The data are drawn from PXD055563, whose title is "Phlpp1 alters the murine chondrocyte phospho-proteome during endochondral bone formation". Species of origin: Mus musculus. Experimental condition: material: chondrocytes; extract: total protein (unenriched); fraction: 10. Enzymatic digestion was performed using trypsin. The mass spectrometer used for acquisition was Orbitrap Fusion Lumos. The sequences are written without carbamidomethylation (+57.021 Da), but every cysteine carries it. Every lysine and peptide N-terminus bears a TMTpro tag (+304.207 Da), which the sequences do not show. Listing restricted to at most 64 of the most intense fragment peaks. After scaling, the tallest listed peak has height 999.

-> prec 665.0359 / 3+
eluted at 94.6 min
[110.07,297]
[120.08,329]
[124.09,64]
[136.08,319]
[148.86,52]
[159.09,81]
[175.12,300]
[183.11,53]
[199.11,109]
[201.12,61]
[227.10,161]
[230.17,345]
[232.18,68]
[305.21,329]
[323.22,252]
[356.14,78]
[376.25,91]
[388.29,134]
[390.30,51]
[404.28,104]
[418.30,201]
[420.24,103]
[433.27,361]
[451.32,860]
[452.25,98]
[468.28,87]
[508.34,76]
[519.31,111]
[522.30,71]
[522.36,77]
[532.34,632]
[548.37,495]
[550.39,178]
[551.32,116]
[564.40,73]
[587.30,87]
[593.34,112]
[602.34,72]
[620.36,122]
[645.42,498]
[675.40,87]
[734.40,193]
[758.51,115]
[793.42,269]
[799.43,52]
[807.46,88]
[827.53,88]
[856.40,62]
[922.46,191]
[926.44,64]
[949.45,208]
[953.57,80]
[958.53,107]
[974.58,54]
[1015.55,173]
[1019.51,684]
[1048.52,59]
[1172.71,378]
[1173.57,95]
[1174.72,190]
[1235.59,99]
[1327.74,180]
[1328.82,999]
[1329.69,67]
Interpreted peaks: 175.12 y1 +R, 522.30 y4 +ALY, 593.34 y5 +A, 793.42 y7 +EA, 922.46 y8 +Q[+0.9840], 1019.51 y9 +P, 1235.59 y11 +SE, 433.27 b1 +Q, 532.34 b2 +V, 645.42 b3 +L, 758.51 b4 +L, 974.58 b6 +SE, 827.53 b5-H2O, 356.14 int. EPQ[+0.9840], 136.08 immonium Y, 305.21 whole tag
Rank 1: QVLLSEPQ[+0.9840]EAAALYR - secure, 99%
Mods: deamidation on Q8 | Calculated mass: 1992.0852 Da | Error: +0.3 ppm | Matched intensity: 34% | Bonds covered: 10 of 14 | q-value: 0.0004 | Order not fixed by the main ion series: S5-E6, E9-A10, A12-Y14